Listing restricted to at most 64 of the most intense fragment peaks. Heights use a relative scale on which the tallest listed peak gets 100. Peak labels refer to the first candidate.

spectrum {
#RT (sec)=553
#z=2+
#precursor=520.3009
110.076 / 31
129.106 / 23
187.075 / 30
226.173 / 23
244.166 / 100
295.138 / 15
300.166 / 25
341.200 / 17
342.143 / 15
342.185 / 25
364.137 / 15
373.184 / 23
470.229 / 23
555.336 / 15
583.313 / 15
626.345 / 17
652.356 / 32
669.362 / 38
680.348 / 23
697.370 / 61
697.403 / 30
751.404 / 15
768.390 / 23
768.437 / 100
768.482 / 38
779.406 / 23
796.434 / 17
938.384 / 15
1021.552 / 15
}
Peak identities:
* 244.17 = y2
* 373.18 = b3
* 470.23 = b4
* 583.31 = b5
* 697.37 = b6
* 796.43 = b7
* 680.35 = b6-NH3
* 779.41 = b7-NH3
* 768.44 = a7
Top hit: RSEPLNVPK
Reliability: firm
Molecular formula: C45H78N14O14 | Monoisotopic mass: 1038.5822 Da | Precursor mass error: +4.9 ppm | Share of listed intensity explained: 46% | Cleavages seen: 5 of 8 | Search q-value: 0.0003 | Protein: Proline--tRNA ligase (proS, A0A7G1HPA0) | Residues: 241-249 | Neutral mass: 1038.587 Da | Residues the ladder does not order: R1-E3, P8-K9

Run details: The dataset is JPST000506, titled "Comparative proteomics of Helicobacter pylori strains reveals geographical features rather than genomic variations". Conditions of this sample: organism: Helicobacter pylori. Digestion enzyme: trypsin.